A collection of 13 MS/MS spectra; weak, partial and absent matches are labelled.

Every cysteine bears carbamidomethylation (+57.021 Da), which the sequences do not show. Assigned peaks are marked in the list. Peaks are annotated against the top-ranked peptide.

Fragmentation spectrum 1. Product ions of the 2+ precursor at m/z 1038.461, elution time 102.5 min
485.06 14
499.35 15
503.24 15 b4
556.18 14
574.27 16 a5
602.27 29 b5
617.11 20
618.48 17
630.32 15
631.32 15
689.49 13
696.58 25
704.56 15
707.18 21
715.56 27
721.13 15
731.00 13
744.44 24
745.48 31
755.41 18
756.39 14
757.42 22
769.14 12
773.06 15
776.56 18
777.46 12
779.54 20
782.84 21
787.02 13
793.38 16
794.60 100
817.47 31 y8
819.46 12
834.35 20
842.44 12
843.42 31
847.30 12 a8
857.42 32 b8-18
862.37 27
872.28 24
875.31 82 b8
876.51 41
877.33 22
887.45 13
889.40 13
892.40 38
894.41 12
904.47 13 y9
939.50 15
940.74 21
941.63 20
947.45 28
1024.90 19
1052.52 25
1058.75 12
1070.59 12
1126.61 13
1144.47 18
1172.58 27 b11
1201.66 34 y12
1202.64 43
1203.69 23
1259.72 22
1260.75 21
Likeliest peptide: EEEDVSGEPEASPSADTTIL
Match confidence: tentative

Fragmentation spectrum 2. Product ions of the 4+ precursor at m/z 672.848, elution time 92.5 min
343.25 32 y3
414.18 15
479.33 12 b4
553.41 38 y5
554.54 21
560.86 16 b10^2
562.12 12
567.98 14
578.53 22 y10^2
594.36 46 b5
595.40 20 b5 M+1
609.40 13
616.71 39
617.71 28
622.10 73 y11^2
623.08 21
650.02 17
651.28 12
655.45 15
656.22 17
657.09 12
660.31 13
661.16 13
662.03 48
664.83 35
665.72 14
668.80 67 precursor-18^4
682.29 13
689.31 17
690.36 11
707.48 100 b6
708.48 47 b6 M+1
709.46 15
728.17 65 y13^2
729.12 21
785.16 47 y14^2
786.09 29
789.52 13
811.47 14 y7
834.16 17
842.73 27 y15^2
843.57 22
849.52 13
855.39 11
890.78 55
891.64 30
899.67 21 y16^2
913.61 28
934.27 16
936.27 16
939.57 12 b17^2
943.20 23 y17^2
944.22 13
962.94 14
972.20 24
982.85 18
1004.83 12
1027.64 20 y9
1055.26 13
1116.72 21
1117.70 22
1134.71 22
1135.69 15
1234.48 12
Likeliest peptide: DIHLDLPSNN[+0.9840]NLVSKDTEEPLPVK
Match confidence: tentative
Not ruled out: DIHLDLPSNNN[+0.9840]LVSKDTEEPLPVK [speculative]; DIHLDLPSN[+0.9840]NNLVSKDTEEPLPVK [speculative]
The fragments leave the site open.
From protein: Protein SON (SON, P18583)

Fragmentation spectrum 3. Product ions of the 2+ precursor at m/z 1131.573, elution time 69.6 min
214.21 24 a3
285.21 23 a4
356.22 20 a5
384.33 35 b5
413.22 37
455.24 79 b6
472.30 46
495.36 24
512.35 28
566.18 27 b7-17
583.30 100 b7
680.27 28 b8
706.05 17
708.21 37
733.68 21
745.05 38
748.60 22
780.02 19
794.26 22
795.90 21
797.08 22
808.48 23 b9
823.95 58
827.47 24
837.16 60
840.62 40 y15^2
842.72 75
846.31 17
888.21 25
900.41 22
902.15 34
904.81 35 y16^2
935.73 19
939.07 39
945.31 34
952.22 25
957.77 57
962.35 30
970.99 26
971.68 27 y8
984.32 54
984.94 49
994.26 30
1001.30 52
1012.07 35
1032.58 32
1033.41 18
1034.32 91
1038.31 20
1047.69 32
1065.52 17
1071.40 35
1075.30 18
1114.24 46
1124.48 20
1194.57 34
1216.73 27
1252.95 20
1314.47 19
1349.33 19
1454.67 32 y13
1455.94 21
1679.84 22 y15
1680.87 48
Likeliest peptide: AVAAAAQPQPSVAETYYQTAPK
Match confidence: speculative

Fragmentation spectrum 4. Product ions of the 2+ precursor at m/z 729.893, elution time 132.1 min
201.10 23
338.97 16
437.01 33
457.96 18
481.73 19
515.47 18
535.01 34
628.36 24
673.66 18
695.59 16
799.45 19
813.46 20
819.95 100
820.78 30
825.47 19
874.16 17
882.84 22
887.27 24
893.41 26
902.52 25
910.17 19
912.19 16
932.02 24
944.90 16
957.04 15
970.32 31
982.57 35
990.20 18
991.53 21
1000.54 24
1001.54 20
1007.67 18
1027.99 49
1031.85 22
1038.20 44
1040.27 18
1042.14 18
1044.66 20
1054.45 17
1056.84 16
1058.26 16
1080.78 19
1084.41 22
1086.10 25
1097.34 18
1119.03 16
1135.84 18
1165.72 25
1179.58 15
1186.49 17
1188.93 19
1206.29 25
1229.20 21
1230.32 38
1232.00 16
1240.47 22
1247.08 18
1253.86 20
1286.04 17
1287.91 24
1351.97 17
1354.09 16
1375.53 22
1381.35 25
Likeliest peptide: not identified

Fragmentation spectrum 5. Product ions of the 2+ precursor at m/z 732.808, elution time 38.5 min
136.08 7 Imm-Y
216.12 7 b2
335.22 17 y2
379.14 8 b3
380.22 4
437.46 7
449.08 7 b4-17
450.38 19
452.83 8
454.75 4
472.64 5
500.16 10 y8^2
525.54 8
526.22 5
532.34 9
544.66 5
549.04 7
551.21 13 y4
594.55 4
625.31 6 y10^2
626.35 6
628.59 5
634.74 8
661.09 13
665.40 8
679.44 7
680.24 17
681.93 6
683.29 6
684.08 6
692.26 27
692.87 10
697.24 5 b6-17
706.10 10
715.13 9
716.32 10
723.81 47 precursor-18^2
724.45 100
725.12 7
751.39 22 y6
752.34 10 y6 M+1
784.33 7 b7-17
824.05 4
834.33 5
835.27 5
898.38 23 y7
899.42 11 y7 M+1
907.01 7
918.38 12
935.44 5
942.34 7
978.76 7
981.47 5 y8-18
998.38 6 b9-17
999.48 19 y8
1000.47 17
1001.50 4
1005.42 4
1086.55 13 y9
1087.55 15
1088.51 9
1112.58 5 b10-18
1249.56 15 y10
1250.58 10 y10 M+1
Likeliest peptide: QSYSTM[+15.9949]SITDCR
Match confidence: firm
Bonds covered: 7 of 11 | From protein: Ribonuclease pancreatic (RNASE1, P61823) | Termini: one end was not made by the enzyme | Residues whose order the peaks leave open: Q1-S2, S7-I8, T9-D10, C11-R12

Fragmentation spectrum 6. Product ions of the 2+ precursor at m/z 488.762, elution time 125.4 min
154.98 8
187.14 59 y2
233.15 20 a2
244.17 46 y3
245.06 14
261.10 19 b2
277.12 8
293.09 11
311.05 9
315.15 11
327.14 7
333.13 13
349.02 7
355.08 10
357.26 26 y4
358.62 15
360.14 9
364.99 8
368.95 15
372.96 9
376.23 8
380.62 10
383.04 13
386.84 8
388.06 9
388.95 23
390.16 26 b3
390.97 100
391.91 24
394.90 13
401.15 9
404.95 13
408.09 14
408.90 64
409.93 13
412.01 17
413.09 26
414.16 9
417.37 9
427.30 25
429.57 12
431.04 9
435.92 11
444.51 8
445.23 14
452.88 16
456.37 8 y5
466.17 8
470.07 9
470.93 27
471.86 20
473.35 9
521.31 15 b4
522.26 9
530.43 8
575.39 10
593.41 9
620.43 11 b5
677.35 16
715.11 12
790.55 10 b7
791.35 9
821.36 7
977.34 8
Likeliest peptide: LFEMVLGPA
Match confidence: firm
Bonds covered: 6 of 8 | From protein: MICOS complex subunit MIC60 (IMMT, Q16891) | Termini: one end was not made by the enzyme | Residues whose order the peaks leave open: L1-F2, P8-A9

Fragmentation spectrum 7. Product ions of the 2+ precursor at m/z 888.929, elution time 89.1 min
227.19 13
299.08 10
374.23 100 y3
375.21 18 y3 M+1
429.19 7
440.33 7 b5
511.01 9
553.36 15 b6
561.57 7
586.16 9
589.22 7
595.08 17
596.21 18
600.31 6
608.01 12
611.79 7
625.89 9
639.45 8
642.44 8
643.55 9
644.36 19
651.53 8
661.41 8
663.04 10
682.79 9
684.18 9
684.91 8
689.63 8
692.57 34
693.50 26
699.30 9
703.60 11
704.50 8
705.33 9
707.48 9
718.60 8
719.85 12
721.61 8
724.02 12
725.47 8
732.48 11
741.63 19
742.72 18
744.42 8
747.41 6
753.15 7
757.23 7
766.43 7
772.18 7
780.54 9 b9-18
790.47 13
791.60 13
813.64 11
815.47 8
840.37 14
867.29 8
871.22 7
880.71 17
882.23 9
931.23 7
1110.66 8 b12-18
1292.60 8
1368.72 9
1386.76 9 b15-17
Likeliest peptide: LAALALASSENSSSTPEE
Match confidence: tentative

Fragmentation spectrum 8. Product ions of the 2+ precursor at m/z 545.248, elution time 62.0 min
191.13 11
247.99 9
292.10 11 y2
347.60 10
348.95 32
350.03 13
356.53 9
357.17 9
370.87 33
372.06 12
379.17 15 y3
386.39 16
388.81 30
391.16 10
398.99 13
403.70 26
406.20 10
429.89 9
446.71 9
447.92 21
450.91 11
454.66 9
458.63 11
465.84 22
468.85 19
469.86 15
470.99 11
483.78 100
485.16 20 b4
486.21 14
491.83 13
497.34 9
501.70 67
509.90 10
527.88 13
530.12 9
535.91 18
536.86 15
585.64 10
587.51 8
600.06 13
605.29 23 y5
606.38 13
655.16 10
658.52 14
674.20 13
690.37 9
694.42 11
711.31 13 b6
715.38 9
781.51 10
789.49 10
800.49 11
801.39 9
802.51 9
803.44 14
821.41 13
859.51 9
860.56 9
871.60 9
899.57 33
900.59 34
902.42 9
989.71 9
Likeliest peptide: LQENPESCL
Match confidence: tentative

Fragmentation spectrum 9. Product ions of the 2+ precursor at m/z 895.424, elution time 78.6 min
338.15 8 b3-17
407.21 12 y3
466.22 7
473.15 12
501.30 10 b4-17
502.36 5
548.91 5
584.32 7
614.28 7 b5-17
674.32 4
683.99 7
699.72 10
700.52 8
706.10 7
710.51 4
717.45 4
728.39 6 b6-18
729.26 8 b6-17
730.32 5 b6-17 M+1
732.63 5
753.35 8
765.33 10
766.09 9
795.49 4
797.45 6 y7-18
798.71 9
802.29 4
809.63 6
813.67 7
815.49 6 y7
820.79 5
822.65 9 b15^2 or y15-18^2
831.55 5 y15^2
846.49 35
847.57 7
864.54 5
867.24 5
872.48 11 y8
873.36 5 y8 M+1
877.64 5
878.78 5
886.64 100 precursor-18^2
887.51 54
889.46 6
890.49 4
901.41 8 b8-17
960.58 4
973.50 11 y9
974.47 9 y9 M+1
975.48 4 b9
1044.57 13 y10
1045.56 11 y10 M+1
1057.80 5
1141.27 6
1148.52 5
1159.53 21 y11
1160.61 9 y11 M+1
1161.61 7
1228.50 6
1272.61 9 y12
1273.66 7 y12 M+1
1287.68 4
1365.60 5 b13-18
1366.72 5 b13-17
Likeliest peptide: QPEYLDATGGTLHPYQ
Match confidence: firm
Bonds covered: 8 of 15 | From protein: Chromodomain-helicase-DNA-binding protein 4 (CHD4, Q14839) | Termini: one end was not made by the enzyme | Residues whose order the peaks leave open: P2-Y4, G10-H13, P14-Q16

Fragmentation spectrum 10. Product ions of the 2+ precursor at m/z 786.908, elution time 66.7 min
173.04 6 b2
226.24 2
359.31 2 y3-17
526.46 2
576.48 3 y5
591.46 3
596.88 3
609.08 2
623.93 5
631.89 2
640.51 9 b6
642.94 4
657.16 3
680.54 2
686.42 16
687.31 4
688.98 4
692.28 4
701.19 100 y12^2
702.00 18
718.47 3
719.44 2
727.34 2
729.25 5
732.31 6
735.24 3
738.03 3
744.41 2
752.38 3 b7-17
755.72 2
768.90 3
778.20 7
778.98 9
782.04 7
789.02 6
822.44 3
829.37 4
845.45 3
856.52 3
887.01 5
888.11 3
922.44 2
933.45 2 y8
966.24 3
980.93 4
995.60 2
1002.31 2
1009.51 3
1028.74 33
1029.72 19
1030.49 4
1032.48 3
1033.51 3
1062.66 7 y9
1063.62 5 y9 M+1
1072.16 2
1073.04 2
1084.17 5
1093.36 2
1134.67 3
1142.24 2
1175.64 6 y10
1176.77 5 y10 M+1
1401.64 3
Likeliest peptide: ATPQIEEEVSLTQK
Match confidence: firm
Bonds covered: 5 of 13 | From protein: Nuclear pore complex protein Nup98-Nup96 (NUP98, P52948) | Termini: one end was not made by the enzyme | Residues whose order the peaks leave open: A1-T2, P3-Q4, E7-V9, S10-K14

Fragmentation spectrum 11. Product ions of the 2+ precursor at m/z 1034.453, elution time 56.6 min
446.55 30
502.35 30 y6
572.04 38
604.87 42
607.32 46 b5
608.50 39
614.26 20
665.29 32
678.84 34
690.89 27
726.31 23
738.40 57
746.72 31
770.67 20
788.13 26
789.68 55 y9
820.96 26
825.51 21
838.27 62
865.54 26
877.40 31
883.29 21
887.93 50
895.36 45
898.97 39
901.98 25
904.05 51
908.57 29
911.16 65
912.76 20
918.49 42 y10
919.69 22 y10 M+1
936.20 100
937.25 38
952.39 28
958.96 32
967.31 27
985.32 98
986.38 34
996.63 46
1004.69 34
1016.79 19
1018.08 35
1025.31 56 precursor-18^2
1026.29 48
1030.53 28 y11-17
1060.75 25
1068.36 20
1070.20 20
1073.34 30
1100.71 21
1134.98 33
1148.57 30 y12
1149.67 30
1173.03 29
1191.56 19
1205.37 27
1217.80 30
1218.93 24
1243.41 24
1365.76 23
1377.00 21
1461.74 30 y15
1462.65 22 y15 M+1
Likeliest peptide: FTDENPSETEESEAAGGIGK
Match confidence: fair

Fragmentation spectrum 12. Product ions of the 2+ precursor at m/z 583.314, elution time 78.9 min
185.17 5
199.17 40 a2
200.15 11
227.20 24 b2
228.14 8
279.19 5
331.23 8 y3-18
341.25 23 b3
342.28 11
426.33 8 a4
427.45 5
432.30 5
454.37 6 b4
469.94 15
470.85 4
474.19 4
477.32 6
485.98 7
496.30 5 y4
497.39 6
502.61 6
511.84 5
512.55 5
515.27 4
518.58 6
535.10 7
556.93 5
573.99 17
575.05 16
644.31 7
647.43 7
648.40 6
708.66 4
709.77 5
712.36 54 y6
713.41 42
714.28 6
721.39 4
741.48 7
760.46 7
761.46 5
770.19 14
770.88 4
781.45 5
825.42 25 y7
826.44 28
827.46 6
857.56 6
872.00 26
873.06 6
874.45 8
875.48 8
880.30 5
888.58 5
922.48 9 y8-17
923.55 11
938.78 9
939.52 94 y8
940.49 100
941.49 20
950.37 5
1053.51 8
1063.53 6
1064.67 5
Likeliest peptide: LINIESFSSR
Match confidence: fair

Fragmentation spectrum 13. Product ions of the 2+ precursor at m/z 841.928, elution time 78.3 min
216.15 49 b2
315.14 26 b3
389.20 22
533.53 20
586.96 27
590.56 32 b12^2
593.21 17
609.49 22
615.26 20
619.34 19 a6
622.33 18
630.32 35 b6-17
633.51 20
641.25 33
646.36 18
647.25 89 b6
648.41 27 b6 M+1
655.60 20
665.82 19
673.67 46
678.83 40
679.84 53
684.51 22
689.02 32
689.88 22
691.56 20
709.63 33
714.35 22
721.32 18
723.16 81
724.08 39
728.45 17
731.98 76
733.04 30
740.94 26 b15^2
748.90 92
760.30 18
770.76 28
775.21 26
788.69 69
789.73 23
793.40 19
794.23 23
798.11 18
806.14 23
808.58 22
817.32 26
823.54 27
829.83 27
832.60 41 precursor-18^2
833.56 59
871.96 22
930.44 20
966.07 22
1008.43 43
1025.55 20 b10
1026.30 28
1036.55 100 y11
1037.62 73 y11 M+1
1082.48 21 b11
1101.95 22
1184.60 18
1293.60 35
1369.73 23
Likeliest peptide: TNVANFPGHSGPITSIA
Match confidence: fair

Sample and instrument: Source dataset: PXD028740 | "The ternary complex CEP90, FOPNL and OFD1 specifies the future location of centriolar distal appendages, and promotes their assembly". Sample: Homo sapiens. Centrosome-nucleus complexes, streptavidin pull-down of biotinylated proteins, short SDS gel plug, trypsin in-gel digestion, ZipTip desalting; nano-LC C18, Orbitrap Fusion, HCD with ion trap MS/MS, label-free quantification. Recorded for this sample: strain: HEK293 Flp-In T-REx; material: centrosome-nucleus complexes; extract: streptavidin pull-down (BioID). Enzymatic digestion was performed using trypsin. Mass spectrometer: Orbitrap Fusion. Fragmentation method: CID. Fragment masses are of low resolution, good to about 0.5 m/z.